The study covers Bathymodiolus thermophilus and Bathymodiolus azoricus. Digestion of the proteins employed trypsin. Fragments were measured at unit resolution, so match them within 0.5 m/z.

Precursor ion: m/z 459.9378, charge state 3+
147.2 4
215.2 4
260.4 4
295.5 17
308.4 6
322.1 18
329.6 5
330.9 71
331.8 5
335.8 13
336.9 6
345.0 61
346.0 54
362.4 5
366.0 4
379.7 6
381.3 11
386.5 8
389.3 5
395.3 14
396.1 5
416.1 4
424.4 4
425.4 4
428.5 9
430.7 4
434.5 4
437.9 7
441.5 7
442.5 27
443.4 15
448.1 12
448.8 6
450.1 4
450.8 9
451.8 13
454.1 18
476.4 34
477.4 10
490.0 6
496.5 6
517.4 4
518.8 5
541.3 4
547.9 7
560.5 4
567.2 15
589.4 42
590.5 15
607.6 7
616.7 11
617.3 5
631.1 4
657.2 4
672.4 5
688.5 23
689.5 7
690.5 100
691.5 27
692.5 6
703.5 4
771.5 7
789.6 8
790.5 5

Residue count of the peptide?
12 residues long.

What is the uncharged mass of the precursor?
It comes to 1376.792 Da, via (m/z − 1.00728) × 3.

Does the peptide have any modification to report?
No modification to report.

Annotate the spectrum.
147.2 is y1 +K, 389.3 is y3 +LE, 476.4 is y4 +S, 690.5 is y6 +TL, 442.5 is b4, 688.5 is b6 +FV, 345.0 is b6++, 451.8 is b8++ +TL, 616.7 is b11++ +SLE, 424.4 is b4-H2O, 335.8 is b6-H2O++, 295.5 is b5++ or y5++, 395.3 is b7++ or y7++, 589.4 is y5 or b5, 789.6 is y7 or b7, 454.1 is precursor-H2O+++, 477.4 is y4 isotope, 689.5 is b6 isotope, 691.5 is y6 isotope

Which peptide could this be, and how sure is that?
VKVDFVTLSLEK - 0.99

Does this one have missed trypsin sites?
After K2; 1 in total.

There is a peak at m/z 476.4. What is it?
Assignment for m/z 476.4: y4, i.e. the last 4 residues (SLEK), charge 1+.

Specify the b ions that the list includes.
b4, b6, b8 and b11.

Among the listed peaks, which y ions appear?
y1, y3, y4 and y6.